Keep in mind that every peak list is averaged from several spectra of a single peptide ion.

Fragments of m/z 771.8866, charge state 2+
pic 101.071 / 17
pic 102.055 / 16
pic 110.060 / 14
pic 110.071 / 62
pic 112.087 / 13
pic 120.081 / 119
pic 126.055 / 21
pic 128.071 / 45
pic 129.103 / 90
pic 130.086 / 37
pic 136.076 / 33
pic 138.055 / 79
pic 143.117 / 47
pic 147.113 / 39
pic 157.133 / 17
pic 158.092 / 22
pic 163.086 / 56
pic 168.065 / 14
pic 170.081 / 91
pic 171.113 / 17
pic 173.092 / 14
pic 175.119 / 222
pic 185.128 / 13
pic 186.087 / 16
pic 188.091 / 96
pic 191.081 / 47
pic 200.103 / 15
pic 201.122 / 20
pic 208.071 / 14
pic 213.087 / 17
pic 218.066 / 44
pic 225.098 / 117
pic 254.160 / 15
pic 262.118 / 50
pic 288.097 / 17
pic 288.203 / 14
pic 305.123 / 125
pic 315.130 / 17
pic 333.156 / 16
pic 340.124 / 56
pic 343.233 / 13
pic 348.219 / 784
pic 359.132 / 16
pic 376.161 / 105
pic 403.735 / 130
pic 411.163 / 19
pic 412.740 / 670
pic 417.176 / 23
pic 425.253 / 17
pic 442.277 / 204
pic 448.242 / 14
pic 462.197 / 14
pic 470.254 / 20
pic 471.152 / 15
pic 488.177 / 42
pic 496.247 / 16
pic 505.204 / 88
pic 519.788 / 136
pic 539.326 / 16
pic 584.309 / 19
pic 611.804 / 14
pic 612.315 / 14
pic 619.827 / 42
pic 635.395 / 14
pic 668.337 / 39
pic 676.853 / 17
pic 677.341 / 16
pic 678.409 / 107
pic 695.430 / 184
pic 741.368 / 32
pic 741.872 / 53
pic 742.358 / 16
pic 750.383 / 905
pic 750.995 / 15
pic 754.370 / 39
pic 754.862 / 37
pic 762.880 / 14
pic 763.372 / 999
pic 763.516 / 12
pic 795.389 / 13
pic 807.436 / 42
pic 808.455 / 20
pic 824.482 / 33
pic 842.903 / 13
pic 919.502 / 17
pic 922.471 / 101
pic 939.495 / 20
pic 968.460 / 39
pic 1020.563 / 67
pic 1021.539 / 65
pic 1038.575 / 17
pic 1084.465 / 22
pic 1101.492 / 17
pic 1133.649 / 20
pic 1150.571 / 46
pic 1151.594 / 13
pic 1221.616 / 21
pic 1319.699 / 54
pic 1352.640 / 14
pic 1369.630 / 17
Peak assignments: 175.119 = y1 +R, 288.203 = y2 +L, 442.277 = y4 +PG, 695.430 = y6 +PR, 348.219 = y6^2, 412.740 = y7^2 +E, 939.495 = y8 +D, 470.254 = y8^2, 1038.575 = y9 +V, 519.788 = y9^2, 584.309 = y10^2 +E, 619.827 = y11^2 +A, 676.853 = y12^2 +N, 191.081 = b1 +(+43.01)-F, 305.123 = b2 +N, 376.161 = b3 +A, 505.204 = b4 +E, 1101.492 = b9, 158.092 = y1-NH3, 425.253 = y4-NH3, 678.409 = y6-NH3, 403.735 = y7-H2O^2, 922.471 = y8-NH3, 1020.563 = y9-H2O, 1021.539 = y9-NH3, 1221.616 = y11-NH3, 668.337 = y12-NH3^2, 288.097 = b2-NH3, 359.132 = b3-NH3, 488.177 = b4-NH3, 1084.465 = b9-NH3, 163.086 = a1, 762.880 = p-H2O^2, 763.372 = p-NH3^2, 143.117 = internal GL-CO, 171.113 = internal GL, 186.087 = internal NA, 254.160 = internal PR, 315.130 = internal NAE, 102.055 = imm E, 112.087 = imm R-NH3, 120.081 = imm F
Best candidate: (+43.01)-FNAEVDEPRPGLR (99%)
PTMs: carbamylation on the N-terminus
Monoisotopic mass: 1541.7587 Da
Protein: 3-mercaptopyruvate sulfurtransferase (sseA, P31142)
Position in protein: 180-192
Order taken from the database: P8-R9, P10-G11

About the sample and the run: In terms of species, the sample is from Escherichia coli. Fragmentation method: HCD.